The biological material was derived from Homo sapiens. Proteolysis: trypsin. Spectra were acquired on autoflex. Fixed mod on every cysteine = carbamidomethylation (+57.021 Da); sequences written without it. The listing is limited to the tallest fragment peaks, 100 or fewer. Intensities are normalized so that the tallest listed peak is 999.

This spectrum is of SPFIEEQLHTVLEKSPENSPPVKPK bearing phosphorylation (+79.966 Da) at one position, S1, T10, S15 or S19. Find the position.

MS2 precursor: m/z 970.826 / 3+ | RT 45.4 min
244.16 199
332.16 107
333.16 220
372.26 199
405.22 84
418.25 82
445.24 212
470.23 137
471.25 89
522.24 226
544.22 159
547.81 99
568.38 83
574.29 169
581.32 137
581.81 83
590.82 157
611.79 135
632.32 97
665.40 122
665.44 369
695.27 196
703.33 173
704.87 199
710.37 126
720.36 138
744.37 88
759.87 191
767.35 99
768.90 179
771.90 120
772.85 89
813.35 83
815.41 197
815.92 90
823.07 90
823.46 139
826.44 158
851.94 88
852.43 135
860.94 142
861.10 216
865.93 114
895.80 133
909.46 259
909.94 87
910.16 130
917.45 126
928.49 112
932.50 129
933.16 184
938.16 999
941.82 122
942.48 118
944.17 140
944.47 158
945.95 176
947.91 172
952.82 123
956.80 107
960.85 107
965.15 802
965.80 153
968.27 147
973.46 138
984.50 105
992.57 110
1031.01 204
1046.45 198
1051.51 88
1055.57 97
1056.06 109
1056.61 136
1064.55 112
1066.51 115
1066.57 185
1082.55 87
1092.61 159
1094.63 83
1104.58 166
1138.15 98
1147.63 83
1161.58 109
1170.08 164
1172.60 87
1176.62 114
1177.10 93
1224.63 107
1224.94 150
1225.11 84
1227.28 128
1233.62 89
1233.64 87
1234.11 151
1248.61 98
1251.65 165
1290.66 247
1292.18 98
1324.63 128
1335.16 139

Checked against b15++ at 909.94 and y10 at 1092.61: S15 fits, no fit for S19. The ions y14++ at 815.41 and b14++ at 826.44 fit S15 and not T10. Evidence: b4 at 445.24, b6 at 703.33 and y14++ at 815.41. Fits S15. Does not fit S1. The position is S15, as in SPFIEEQLHTVLEKS[+79.9663]PENSPPVKPK.

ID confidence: good, 95%
Assignments: 244.16 [y2], 372.26 [y3], 568.38 [y5], 665.44 [y6], 1092.61 [y10], 815.41 [y14++], 1104.58 [y19++], 1233.62 [y21++], 941.82 [y24+++], 332.16 [b3], 445.24 [b4], 574.29 [b5], 703.33 [b6], 944.47 [b8], 826.44 [b14++], 909.94 [b15++], 581.32 [y11-H3PO4++], 1055.57 [y19-H3PO4++], 1224.63 [y21-H2O++], 1225.11 [y21-NH3++], 632.32 [b11-H2O++], 860.94 [b15-H3PO4++], 909.46 [b16-H3PO4++], 1031.01 [b18-H3PO4++], 938.16 [parent-H3PO4+++], 965.15 [parent-NH3+++]